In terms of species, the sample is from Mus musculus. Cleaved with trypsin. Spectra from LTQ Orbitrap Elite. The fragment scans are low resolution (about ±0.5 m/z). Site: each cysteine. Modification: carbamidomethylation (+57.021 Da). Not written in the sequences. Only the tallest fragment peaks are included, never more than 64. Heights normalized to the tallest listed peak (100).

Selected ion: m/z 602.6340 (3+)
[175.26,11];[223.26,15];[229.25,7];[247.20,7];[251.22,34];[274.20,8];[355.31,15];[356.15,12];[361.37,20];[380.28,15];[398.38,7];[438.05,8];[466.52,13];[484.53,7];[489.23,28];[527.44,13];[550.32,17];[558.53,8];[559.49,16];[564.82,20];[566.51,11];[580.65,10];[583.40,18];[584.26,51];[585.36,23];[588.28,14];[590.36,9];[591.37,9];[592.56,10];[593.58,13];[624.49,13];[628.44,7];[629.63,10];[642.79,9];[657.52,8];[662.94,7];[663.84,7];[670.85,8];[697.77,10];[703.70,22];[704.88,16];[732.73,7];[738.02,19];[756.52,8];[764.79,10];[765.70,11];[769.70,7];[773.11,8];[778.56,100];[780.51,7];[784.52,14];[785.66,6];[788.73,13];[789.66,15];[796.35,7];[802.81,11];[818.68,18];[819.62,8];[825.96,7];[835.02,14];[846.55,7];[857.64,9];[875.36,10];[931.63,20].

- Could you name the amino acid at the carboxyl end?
  Arginine (R).

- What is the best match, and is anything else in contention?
  HLFETCSLDTLKGER
Reliability: confident

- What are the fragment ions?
  175.26 [y1+] | 223.26 [a2+] | 251.22 [b2+] | 361.37 [y3+] | 380.28 [b3-H2O+] | 398.38 [b3+] | 466.52 [y8++] | 527.44 [b4+] | 628.44 [b5+] | 703.70 [y6+] | 769.70 [y13-H2O++] | 778.56 [y13++] | 818.68 [y7+] | 819.62 [y7+ M+1] | 835.02 [y14++] | 875.36 [b7+] | 931.63 [y8+]

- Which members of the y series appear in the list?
  y1, y3, y6, y7, y8, y13 and y14.

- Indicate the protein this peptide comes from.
  Xin actin-binding repeat-containing protein 1 (Xirp1, O70373), residues 347 to 361.

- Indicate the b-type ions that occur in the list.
  b2, b3, b4, b5 and b7.